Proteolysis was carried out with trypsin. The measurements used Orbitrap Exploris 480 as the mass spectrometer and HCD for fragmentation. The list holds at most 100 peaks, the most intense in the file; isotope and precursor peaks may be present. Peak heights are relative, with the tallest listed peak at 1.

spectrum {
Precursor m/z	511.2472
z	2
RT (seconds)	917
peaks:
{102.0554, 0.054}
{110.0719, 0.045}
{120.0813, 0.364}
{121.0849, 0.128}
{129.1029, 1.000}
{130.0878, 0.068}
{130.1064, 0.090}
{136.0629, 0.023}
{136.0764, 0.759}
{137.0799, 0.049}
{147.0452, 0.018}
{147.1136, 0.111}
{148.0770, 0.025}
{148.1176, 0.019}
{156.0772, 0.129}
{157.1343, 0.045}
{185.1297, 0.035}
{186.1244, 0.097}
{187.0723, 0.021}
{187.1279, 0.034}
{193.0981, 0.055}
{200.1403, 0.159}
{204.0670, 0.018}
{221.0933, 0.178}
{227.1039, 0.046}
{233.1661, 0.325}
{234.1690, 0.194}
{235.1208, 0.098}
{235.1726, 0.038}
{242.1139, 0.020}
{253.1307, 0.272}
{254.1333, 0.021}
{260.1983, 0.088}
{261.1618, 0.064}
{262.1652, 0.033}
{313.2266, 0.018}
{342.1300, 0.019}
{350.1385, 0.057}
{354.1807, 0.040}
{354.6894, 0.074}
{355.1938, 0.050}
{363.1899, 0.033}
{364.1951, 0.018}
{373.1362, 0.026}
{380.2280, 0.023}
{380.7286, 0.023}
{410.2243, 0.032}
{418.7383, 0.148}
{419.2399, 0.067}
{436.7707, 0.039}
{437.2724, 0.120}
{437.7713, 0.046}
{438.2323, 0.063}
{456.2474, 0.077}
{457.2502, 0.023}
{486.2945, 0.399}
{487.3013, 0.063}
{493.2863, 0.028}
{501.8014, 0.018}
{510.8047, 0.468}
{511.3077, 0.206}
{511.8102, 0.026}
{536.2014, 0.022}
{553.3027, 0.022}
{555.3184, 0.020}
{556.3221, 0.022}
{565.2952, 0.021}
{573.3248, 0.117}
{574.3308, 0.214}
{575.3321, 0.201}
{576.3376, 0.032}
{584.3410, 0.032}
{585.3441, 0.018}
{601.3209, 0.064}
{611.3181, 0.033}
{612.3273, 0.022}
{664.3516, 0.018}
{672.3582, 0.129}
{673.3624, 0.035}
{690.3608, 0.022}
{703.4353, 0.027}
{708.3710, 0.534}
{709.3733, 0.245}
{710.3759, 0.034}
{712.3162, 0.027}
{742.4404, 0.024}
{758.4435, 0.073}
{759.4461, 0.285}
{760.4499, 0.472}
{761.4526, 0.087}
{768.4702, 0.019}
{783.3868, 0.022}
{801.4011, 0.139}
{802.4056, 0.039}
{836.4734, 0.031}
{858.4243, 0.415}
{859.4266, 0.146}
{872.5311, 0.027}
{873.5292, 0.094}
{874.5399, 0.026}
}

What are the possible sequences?
YGEADPELK
Certainty: 99%

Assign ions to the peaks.
y1 at 147.11 | y2 at 260.20 | y4 at 486.29 | y5 at 601.32 | y6 at 672.36 | y7 at 801.40 | y8 at 858.42 | b2 at 221.09 | b3 at 350.14 | b5 at 536.20 | y1-18 at 129.10 | y1-17 at 130.09 | y7-18 at 783.39 | a2 at 193.10 | int(DPE) at 342.13 | int(GEAD) at 373.14 | imm. E at 102.06 | imm. Y at 136.08 | y1-18 13C at 130.11 | imm. Y 13C at 137.08 | y1 13C at 148.12 | y4 13C at 487.30 | y6 13C at 673.36 | y7 13C at 802.41 | y8 13C at 859.43

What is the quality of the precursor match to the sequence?
Calculation gives m/z 511.2455, hence an error of +3.4 ppm.

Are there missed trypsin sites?
Missed cleavages: none.

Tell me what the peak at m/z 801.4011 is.
Ion y7 is the peak at m/z 801.4011: the last 7 residues (EADPELK), charge 1+.

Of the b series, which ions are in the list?
b2, b3 and b5.